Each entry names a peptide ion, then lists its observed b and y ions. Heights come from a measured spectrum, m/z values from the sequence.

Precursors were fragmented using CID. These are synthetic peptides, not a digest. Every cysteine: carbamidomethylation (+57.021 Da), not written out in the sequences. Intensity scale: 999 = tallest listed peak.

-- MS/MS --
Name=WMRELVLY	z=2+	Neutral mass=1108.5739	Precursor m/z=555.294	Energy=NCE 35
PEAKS
182.08 / 310 y1
295.17 / 480 y2
318.13 / 30 b2
394.23 / 60 y3
408.22 / 60 b6^2+
464.76 / 999 b7^2+
474.23 / 80 b3
603.27 / 10 b4
636.36 / 10 y5
716.35 / 100 b5
792.46 / 90 y6
815.42 / 789 b6
923.50 / 10 y7
928.51 / 759 b7

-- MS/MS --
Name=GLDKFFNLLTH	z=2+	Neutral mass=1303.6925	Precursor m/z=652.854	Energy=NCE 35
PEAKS
257.12 / 301 y2
286.14 / 41 b3
354.69 / 14 b6^2+
370.21 / 205 y3
372.71 / 27 y6^2+
414.23 / 164 b4
483.29 / 178 y4
510.29 / 684 y8^2+
524.79 / 55 b9^2+
561.30 / 410 b5
567.80 / 698 y9^2+
575.32 / 96 b10^2+
597.34 / 410 y5
624.34 / 424 y10^2+
708.37 / 342 b6
744.40 / 780 y6
822.41 / 96 b7
891.47 / 999 y7
935.50 / 315 b8
1019.57 / 96 y8
1048.58 / 465 b9
1134.59 / 110 y9
1149.63 / 753 b10

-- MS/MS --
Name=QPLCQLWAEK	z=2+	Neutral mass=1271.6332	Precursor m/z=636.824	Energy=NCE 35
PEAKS
276.16 / 200 y2
347.19 / 699 y3
467.73 / 300 y7^2+
524.27 / 500 y8^2+
533.27 / 999 y4
572.79 / 200 y9^2+
646.36 / 500 y5
774.41 / 500 y6
934.45 / 300 y7
1047.53 / 100 y8

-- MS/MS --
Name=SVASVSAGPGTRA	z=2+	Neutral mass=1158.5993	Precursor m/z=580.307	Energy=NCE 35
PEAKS
187.11 / 50 b2
246.16 / 20 y2
258.14 / 70 b3
345.18 / 20 b4
347.20 / 10 y3
404.23 / 20 y4
408.22 / 170 y9^2+
444.25 / 160 b5
451.74 / 30 y10^2+
487.26 / 280 y11^2+
501.28 / 639 y5
531.28 / 170 b6
535.78 / 480 b12^2+
536.79 / 110 y12^2+
558.30 / 969 y6
602.31 / 60 b7
629.34 / 280 y7
659.34 / 170 b8
716.37 / 999 y8
813.41 / 30 b10
815.44 / 120 y9
902.47 / 140 y10
914.46 / 60 b11
973.51 / 170 y11

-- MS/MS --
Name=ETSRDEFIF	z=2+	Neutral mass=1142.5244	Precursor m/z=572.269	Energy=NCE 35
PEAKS
166.09 / 123 y1
231.10 / 41 b2
279.17 / 192 y2
295.13 / 96 b5^2+
359.65 / 219 b6^2+
413.71 / 41 y6^2+
426.24 / 137 y3
433.19 / 110 b7^2+
457.22 / 137 y7^2+
474.23 / 123 b4
489.73 / 999 b8^2+
555.28 / 342 y4
589.26 / 96 b5
670.31 / 55 y5
718.30 / 110 b6
865.37 / 479 b7
913.44 / 41 y7
978.45 / 684 b8
1014.49 / 27 y8

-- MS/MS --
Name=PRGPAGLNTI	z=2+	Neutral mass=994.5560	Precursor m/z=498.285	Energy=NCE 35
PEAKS
233.15 / 159 y2
254.16 / 91 b2
311.18 / 45 b3
325.19 / 23 b7^2+
347.19 / 114 y3
382.21 / 204 b8^2+
432.74 / 999 b9^2+
479.27 / 114 b5
536.29 / 68 b6
588.34 / 23 y6
649.38 / 431 b7
742.41 / 68 y8
763.42 / 318 b8
864.47 / 159 b9

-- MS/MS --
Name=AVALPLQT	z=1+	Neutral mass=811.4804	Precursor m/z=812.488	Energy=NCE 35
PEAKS
242.15 / 10 b3
248.12 / 30 y2
355.23 / 30 b4
452.29 / 40 b5
458.26 / 999 y4
565.37 / 120 b6
571.34 / 170 y5
642.38 / 100 y6
693.43 / 380 b7

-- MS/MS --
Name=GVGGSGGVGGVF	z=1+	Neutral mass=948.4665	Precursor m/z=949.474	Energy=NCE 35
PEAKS
472.22 / 50 b7
535.29 / 250 y6
571.28 / 50 b8
592.31 / 450 y7
628.30 / 225 b9
679.34 / 75 y8
685.33 / 150 b10
736.36 / 150 y9
784.39 / 999 b11
793.38 / 774 y10